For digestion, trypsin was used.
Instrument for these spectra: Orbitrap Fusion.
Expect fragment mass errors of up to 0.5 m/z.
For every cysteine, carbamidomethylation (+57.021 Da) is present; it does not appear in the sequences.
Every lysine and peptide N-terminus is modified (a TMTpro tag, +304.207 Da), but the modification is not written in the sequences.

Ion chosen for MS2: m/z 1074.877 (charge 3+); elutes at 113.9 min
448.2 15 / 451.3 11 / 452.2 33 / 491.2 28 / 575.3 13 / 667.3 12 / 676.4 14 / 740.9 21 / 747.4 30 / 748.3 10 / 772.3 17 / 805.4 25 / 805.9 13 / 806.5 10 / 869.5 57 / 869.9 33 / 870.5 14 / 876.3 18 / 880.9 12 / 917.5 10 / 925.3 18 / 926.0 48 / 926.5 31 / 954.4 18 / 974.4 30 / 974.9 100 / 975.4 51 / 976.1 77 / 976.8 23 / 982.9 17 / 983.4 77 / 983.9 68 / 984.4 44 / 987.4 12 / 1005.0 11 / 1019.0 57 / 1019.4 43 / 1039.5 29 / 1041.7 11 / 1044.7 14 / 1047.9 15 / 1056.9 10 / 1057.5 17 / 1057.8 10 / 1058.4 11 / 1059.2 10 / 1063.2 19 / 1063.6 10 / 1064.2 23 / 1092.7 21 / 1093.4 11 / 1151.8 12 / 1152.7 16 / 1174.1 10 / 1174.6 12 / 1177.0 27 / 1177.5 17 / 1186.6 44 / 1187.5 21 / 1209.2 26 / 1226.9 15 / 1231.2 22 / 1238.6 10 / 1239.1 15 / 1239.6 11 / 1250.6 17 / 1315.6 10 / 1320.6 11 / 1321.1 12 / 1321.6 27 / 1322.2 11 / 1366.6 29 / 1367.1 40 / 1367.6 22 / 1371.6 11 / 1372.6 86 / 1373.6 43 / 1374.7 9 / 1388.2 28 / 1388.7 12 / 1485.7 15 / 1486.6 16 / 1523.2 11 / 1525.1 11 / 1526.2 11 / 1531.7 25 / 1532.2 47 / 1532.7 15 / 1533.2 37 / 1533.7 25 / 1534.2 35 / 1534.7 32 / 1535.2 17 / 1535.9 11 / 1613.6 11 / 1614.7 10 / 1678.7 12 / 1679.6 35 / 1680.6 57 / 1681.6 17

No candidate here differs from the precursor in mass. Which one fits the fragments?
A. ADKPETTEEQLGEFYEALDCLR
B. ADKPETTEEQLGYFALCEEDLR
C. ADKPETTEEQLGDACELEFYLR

A: ADKPETTEEQLGEFYEALDCLR.

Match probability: 0.99
Ions assigned: 448.2 = y3 +CLR, 676.4 = y5 +LD, 747.4 = y6 +A, 876.3 = y7 +E, 1039.5 = y8 +Y, 1186.6 = y9 +F, 1315.6 = y10 +E, 1372.6 = y11 +G, 1485.7 = y12 +L, 1613.6 = y13 +Q, 1367.1 = y20^2+, 491.2 = b2 +AD, 575.3 = b5^2+ +KPE, 1250.6 = b6 +T, 740.9 = b8^2+ +TE, 805.4 = b9^2+ +E, 869.5 = b10^2+ +Q, 926.0 = b11^2+ +L, 954.4 = b12^2+ +G, 1019.0 = b13^2+ +E, 1092.7 = b14^2+ +F, 1174.1 = b15^2+ +Y, 1238.6 = b16^2+ +E, 1388.2 = b19^2+ +ALD, 1525.1 = b21^2+ +CL, 748.3 = y6 M+1, 1187.5 = y9 M+1, 1373.6 = y11 M+1, 1486.6 = y12 M+1, 1614.7 = y13 M+1